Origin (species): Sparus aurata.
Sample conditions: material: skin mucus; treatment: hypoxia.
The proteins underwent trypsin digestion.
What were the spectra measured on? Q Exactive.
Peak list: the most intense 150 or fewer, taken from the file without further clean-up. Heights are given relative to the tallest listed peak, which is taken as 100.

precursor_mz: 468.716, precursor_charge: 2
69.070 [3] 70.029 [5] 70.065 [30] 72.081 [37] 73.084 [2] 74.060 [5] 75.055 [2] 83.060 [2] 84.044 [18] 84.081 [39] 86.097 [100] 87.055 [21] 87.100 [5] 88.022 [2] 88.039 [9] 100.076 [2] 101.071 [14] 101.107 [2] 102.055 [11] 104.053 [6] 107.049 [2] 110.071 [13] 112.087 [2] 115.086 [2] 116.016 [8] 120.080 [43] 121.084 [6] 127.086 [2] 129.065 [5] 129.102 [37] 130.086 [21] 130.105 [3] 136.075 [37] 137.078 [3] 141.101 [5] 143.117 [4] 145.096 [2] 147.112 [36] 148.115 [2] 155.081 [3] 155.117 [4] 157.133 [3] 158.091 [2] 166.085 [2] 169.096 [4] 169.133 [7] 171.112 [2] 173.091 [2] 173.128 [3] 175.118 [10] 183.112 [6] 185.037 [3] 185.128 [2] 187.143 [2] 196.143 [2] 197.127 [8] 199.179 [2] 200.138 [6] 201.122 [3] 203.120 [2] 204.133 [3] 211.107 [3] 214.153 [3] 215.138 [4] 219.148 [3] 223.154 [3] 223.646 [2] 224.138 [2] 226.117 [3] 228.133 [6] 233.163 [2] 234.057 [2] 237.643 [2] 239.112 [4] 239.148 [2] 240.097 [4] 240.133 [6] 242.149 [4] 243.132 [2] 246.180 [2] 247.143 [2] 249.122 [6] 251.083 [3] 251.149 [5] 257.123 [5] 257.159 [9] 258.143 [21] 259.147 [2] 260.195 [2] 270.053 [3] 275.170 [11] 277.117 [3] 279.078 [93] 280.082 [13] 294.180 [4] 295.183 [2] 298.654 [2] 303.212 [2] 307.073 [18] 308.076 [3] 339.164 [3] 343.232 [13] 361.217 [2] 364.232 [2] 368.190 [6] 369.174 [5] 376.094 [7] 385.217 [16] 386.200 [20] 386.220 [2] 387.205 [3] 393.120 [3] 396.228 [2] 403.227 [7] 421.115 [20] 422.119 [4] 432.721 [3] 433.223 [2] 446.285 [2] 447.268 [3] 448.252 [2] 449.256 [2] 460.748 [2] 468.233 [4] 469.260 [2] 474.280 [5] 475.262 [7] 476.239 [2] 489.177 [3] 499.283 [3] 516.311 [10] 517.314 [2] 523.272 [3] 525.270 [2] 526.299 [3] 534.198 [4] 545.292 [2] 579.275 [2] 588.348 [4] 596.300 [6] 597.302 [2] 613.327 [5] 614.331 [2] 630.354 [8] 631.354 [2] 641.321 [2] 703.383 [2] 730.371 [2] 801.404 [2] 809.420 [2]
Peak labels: 147.112 is y1, 275.170 is y2, 403.227 is y3, 516.311 is y4, 630.354 is y5, 307.073 is b2, 421.115 is b3, 534.198 is b4, 129.102 is y1-H2O, 130.086 is y1-NH3, 257.159 is y2-H2O, 258.143 is y2-NH3, 385.217 is y3-H2O, 386.200 is y3-NH3, 499.283 is y4-NH3, 613.327 is y5-NH3, 116.016 is a1, 279.078 is a2, 393.120 is a3, 200.138 is int. NL-CO, 214.153 is int. LQ-CO, 228.133 is int. NL, 242.149 is int. LQ, 257.123 is int. QQ, 84.044 is imm(Q-NH3), 84.081 is imm(K-NH3), 86.097 is imm(L/I), 87.055 is imm(N), 101.071 is imm(Q), 101.107 is imm(K), 136.075 is imm(Y), 87.100 is imm(L/I) M+1, 130.105 is y1-H2O M+1, 137.078 is imm(Y) M+1, 148.115 is y1 M+1, 259.147 is y2-NH3 M+1, 280.082 is a2 M+1, 308.076 is b2 M+1, 386.220 is y3-H2O M+1, 387.205 is y3-NH3 M+1, 422.119 is b3 M+1, 517.314 is y4 M+1, 614.331 is y5-NH3 M+1, 631.354 is y5 M+1
Putative peptide: C(+39.99)YNLQQK
P(correct): 0.75